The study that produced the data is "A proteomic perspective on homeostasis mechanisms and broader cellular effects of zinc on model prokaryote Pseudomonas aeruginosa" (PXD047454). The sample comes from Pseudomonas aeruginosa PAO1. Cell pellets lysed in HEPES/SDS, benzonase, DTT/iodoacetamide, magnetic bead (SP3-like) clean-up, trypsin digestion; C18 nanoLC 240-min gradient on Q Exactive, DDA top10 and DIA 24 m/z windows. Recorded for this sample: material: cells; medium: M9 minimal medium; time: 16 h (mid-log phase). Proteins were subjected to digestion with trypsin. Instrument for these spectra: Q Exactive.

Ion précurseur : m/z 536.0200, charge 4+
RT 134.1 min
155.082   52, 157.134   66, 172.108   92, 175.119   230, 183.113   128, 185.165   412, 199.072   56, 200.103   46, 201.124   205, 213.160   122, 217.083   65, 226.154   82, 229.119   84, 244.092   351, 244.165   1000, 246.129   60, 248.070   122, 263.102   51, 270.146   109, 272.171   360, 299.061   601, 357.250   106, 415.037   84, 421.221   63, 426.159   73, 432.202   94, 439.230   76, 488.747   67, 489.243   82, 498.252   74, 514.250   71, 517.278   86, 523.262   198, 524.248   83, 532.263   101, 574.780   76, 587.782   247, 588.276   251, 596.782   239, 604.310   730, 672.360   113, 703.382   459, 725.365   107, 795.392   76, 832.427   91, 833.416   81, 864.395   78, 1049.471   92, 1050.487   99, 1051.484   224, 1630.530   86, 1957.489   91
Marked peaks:
172.11  a2+
200.10  b2+
226.15  y2-H2O+
244.09  internal-GGE
244.17  y2+
357.25  y3+
426.16  b5-NH3+
432.20  b9-H2O++
439.23  internal-ISHT
488.75  b10-H2O++
489.24  b10-NH3++
517.28  y4+
532.26  b11-H2O++
596.78  b12-H2O++
604.31  y5+
703.38  y6+
832.43  y7+
864.40  b9-NH3+
Likeliest peptide: QAGGEISHTISEVEVSC[Carbamidomethyl]LPK
Confidence: 0.90
Elemental formula: C90H149N25O33S
Calculated monoisotopic mass: 2140.0470 Da
Error: +1.8 ppm
Explained intensity: 44%
Cleavages seen: 7 of 19
Protein match: Large ribosomal subunit protein bL25 (rplY, Q9HVC4)
Taxon: Pseudomonas aeruginosa
Order not fixed by the main ion series: Q1-A2, G3-V13, P19-K20